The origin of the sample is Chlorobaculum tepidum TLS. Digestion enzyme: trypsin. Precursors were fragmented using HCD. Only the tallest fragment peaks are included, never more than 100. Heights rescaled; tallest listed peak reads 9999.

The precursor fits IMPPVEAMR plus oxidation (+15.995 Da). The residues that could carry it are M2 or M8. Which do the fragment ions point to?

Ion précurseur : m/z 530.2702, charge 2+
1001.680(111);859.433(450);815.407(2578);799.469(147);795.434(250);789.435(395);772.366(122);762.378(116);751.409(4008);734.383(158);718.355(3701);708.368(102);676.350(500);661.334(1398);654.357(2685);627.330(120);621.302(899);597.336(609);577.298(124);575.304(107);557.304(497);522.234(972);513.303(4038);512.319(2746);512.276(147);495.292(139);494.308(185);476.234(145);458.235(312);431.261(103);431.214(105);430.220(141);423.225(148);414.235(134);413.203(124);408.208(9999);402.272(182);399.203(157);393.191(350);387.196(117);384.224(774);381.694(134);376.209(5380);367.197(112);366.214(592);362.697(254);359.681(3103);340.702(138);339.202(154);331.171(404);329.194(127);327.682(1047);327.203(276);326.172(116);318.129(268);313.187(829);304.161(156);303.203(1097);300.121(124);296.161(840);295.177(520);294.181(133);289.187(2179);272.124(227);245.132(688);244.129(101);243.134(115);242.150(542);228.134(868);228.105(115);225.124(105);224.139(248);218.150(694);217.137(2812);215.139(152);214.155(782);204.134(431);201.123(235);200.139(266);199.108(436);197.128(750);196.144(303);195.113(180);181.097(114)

Answer: M8 (IMPPVEAM[Oxidation]R). Agreement with y6++ at 359.681, y7++ at 408.208 and y6 at 718.355 is found for M8 but not for M2.

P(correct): 99%
Peak identities: 393.19 (y3), 522.23 (y4), 621.30 (y5), 718.36 (y6), 359.68 (y6++), 815.41 (y7), 408.21 (y7++), 245.13 (b2), 329.19 (y3-CH4SO), 458.24 (y4-CH4SO), 557.30 (y5-CH4SO), 654.36 (y6-CH4SO), 327.68 (y6-CH4SO++), 751.41 (y7-CH4SO), 376.21 (y7-CH4SO++), 399.20 (y7-H2O++), 217.14 (a2), 294.18 (internal-PPV), 326.17 (internal-PVE), 423.23 (internal-PPVE)